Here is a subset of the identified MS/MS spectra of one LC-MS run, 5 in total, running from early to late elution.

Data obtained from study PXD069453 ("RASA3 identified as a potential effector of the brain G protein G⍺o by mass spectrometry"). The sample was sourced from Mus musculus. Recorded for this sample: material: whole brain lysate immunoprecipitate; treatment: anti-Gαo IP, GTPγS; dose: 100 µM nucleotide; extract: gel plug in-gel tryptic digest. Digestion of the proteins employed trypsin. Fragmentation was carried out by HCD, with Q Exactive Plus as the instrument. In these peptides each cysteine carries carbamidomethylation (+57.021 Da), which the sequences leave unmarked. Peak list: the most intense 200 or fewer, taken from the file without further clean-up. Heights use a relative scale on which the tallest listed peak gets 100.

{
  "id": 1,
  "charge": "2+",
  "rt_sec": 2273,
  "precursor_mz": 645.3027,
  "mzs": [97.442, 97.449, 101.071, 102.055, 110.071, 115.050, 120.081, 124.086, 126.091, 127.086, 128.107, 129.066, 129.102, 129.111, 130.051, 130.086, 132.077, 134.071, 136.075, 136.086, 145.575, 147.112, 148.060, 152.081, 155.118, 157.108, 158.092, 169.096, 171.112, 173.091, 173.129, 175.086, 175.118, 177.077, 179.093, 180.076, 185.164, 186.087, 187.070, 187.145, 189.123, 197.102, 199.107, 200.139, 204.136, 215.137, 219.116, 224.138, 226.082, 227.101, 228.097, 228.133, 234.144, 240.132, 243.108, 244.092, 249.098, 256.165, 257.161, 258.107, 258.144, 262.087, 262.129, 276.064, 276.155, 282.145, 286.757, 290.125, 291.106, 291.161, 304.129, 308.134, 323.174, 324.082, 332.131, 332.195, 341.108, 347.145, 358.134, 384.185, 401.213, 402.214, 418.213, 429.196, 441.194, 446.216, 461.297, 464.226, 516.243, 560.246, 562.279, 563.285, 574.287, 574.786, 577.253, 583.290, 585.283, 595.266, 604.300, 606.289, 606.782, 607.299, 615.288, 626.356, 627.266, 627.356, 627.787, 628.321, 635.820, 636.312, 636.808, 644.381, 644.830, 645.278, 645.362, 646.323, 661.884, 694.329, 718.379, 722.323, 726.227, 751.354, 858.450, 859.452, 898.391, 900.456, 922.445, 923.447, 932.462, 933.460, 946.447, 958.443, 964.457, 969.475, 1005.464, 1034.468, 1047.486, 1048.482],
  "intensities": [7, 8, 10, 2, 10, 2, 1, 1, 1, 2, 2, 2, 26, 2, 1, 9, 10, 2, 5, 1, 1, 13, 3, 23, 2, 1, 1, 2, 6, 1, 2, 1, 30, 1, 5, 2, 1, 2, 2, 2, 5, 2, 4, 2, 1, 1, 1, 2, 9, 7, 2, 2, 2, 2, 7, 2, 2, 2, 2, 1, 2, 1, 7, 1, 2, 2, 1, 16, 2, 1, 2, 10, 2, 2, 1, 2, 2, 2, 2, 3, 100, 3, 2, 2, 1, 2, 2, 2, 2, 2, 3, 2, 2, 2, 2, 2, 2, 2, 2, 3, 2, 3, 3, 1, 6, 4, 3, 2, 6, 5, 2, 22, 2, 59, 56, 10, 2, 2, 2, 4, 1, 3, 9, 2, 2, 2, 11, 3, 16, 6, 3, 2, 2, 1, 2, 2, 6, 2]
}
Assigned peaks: 101.071 is Imm-Q; 129.102 is y1-H2O+; 130.086 is y1-NH3+; 147.112 is y1+; 226.082 is b2-NH3+; 234.144 is y2+; 243.108 is b2+; 291.161 is y3+; 341.108 is b3-NH3+; 358.134 is b3+; 401.213 is y4-H2O+; 402.214 is y4-H2O+ iso1; 418.213 is y8++; 441.194 is int(DPLD); 607.299 is y6+; 722.323 is y7+; 932.462 is y9+; 933.460 is y9+ iso1; 1047.486 is y10+; 1048.482 is y10+ iso1
Best hit: NQDPLDSTQGSK
Confidence: firm, 99%

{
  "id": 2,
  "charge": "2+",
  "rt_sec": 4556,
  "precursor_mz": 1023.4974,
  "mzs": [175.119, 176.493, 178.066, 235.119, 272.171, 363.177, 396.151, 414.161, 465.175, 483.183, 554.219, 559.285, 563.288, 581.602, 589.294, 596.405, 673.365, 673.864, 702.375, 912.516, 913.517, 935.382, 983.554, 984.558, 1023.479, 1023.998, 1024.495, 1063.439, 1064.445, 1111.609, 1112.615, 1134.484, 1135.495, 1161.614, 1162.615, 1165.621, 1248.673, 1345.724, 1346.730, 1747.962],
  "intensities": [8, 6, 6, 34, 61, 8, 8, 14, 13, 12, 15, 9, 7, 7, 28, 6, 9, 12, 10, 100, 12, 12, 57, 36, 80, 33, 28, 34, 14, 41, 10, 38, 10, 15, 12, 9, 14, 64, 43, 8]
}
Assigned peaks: 175.119 is y1+; 235.119 is int(PH); 272.171 is y2+; 363.177 is int(PHQ); 396.151 is b5-H2O+; 414.161 is b5+; 483.183 is b6-H2O+; 554.219 is b7-H2O+; 589.294 is y5+; 673.365 is y12++; 673.864 is y12++ iso1; 702.375 is y6+; 912.516 is y8+; 913.517 is y8+ iso1; 935.382 is b10+; 983.554 is y9+; 984.558 is y9+ iso1; 1063.439 is b11+; 1064.445 is b11+ iso1; 1111.609 is y10+; 1112.615 is y10+ iso1; 1134.484 is b12+; 1135.495 is b12+ iso1; 1248.673 is y11+; 1345.724 is y12+; 1346.730 is y12+ iso1
Best hit: [Gln->pyro-Glu]-QASGSSAEPHQAPLLSTEPR
Confidence: firm, 99%

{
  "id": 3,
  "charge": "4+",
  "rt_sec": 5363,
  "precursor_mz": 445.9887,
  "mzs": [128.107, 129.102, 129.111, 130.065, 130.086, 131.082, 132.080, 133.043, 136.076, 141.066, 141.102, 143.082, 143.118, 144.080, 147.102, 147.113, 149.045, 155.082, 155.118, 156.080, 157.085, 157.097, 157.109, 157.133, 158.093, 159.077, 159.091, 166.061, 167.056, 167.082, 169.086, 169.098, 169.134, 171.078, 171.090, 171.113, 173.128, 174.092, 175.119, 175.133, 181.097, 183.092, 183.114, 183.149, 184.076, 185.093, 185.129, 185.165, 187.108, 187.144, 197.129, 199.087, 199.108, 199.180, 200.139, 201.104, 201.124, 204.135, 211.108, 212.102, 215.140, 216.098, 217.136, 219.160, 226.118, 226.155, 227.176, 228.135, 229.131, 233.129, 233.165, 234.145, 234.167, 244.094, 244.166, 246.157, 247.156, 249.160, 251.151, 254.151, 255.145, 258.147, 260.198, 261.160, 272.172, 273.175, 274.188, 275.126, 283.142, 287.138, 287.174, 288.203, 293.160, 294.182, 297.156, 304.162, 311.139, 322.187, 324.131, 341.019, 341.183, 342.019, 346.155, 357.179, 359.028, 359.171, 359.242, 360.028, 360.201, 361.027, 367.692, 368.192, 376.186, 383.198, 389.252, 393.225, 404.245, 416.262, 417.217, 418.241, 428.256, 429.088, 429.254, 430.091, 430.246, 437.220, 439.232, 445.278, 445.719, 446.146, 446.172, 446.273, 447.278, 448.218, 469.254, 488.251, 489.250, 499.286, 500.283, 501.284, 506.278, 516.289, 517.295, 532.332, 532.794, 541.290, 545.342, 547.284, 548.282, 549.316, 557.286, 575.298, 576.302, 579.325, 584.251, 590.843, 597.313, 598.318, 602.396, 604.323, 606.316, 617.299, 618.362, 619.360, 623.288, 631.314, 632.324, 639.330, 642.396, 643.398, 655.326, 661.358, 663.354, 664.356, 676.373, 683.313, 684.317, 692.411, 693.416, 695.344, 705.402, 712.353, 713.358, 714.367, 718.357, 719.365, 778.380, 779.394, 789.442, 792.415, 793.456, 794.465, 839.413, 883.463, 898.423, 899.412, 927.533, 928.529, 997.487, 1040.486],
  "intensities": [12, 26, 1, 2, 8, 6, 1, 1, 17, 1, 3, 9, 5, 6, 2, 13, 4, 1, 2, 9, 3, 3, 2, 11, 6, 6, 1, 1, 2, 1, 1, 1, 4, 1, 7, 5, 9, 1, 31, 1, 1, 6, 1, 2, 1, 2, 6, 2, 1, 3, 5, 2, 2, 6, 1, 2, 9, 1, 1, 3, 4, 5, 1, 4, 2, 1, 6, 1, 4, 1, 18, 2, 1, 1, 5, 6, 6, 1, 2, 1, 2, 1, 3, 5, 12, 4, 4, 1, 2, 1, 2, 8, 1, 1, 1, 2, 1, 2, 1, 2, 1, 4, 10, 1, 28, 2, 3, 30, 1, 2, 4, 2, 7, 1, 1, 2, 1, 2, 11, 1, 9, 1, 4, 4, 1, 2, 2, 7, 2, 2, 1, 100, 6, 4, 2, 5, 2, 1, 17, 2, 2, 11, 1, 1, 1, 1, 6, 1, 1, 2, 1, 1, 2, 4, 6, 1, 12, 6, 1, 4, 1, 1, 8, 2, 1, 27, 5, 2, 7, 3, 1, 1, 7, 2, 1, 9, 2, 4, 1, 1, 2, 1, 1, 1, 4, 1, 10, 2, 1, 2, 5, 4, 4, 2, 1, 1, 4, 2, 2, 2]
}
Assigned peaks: 136.076 is Imm-Y; 143.082 is b2+; 157.109 is y1-H2O+; 158.093 is y1-NH3+; 175.119 is y1+; 212.102 is b3-H2O+; 229.131 is y2-NH3+; 246.157 is y2+; 283.142 is b4-H2O+; 359.242 is y3+; 428.256 is y4-H2O+; 429.254 is y4-NH3+; 439.232 is b6-H2O+; 532.794 is y10++; 545.342 is y5+; 642.396 is y6+; 643.398 is y6+ iso1; 927.533 is y9+; 928.529 is y9+ iso1; 1040.486 is b11+
Best hit: AASAGVPYHGEVPVSLAR
Confidence: good, 90%

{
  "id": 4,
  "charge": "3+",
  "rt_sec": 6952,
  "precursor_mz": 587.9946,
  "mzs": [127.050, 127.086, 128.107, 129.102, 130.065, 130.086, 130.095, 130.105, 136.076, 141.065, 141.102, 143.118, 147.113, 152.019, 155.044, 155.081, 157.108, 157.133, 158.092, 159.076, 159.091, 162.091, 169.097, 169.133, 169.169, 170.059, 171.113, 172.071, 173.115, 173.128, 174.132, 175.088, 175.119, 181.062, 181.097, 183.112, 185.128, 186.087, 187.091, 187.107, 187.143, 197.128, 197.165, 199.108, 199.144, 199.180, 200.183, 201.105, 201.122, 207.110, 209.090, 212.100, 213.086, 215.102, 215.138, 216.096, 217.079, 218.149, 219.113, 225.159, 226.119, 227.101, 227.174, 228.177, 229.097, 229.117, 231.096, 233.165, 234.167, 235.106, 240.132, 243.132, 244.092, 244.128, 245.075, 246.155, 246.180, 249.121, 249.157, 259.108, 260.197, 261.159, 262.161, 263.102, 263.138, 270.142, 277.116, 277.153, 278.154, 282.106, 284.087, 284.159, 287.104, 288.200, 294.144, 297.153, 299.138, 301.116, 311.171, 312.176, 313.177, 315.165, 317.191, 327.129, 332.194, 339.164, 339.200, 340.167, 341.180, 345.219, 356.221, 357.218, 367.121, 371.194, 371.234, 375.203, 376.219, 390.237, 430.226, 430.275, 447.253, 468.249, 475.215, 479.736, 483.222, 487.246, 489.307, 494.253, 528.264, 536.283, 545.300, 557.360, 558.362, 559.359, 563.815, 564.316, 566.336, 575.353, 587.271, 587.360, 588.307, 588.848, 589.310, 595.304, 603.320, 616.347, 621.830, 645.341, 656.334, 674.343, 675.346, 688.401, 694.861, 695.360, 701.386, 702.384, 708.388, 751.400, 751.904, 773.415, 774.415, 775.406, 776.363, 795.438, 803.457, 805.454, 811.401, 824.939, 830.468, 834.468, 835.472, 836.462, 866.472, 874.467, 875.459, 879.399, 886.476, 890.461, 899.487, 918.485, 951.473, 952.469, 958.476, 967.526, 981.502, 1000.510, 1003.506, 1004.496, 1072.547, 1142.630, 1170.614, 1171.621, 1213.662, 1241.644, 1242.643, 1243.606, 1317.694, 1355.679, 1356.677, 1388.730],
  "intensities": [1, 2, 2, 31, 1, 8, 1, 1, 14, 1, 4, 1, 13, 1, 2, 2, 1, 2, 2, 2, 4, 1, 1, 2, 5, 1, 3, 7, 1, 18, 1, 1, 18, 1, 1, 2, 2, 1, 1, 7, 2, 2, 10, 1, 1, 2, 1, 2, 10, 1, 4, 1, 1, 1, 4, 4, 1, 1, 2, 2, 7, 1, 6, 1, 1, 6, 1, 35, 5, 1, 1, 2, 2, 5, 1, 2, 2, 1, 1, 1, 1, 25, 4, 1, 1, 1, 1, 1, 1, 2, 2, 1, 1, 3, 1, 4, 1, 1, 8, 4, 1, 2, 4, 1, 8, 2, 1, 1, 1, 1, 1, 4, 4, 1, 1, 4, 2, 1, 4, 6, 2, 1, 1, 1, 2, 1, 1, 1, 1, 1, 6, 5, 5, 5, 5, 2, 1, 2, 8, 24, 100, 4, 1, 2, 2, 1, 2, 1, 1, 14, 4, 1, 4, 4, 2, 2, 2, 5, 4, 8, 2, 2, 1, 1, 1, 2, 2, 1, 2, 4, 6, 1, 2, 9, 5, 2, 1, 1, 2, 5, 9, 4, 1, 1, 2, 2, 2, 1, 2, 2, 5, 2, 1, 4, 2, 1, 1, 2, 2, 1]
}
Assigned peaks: 129.102 is y1-H2O+; 130.086 is y1-NH3+; 147.113 is y1+; 233.165 is a2+; 234.167 is a2+ iso1; 244.128 is y2-NH3+; 261.159 is b2+; 262.161 is b2+ iso1; 284.159 is int(PSV); 315.165 is y3-NH3+; 332.194 is y3+; 563.815 is y11++; 564.316 is y11++ iso1; 616.347 is y6+; 621.830 is b11-H2O++; 694.861 is y13++; 695.360 is y13++ iso1; 751.400 is b14++; 751.904 is b14++ iso1; 824.939 is y15++; 899.487 is y9+; 1241.644 is y12+; 1242.643 is y12+ iso1; 1388.730 is y13+
Best hit: IFIFDARPSVNAVANK
Confidence: firm, 98%

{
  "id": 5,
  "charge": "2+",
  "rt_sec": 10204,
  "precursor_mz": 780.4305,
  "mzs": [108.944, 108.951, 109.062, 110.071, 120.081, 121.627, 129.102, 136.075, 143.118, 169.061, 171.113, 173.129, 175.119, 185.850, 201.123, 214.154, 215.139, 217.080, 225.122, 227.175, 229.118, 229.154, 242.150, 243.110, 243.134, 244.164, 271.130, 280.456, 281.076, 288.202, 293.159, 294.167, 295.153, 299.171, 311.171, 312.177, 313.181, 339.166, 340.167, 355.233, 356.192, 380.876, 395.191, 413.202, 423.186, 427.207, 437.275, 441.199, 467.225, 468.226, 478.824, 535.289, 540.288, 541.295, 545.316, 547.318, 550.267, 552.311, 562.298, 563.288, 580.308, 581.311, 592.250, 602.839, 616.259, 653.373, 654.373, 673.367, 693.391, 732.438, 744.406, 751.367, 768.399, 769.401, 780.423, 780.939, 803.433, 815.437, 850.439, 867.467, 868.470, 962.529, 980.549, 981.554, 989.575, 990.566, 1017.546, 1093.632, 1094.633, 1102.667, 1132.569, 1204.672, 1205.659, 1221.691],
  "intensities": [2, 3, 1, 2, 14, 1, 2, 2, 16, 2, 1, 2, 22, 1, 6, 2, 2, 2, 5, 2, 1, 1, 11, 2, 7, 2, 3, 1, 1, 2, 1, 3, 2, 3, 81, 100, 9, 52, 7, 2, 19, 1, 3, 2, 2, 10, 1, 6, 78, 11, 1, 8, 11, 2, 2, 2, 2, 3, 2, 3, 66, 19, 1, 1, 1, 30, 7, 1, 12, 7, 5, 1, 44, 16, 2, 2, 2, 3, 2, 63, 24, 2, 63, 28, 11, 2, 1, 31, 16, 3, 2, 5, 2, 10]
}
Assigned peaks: 110.071 is Imm-H; 143.118 is int(GI-CO); 169.061 is b2+; 171.113 is int(GI); 175.119 is y1+; 201.123 is int(DL-CO); 214.154 is int(IQ-CO); 227.175 is int(LL); 229.118 is int(DL); 242.150 is int(IQ); 294.167 is y2-H2O+; 295.153 is y2-NH3+; 299.171 is int(GIQ); 311.171 is a4+; 312.177 is y2+; 313.181 is y2+ iso1; 339.166 is b4+; 340.167 is b4+ iso1; 355.233 is int(IQL); 356.192 is int(GGIQ); 427.207 is y3+; 467.225 is b5+; 468.226 is b5+ iso1; 540.288 is y4+; 541.295 is y4+ iso1; 547.318 is y9++; 552.311 is a6+; 562.298 is b6-H2O+; 580.308 is b6+; 581.311 is b6+ iso1; 602.839 is y10-NH3++; 653.373 is y5+; 654.373 is y5+ iso1; 693.391 is b7+; 751.367 is y6-NH3+; 768.399 is y6+; 769.401 is y6+ iso1; 850.439 is y7-NH3+; 867.467 is y7+; 868.470 is y7+ iso1; 980.549 is y8+; 981.554 is y8+ iso1; 1093.632 is y9+; 1094.633 is y9+ iso1; 1204.672 is y10-NH3+; 1221.691 is y10+
Best hit: [Gln->pyro-Glu]-QGGIQLLVDLLDHR
Confidence: firm, 99%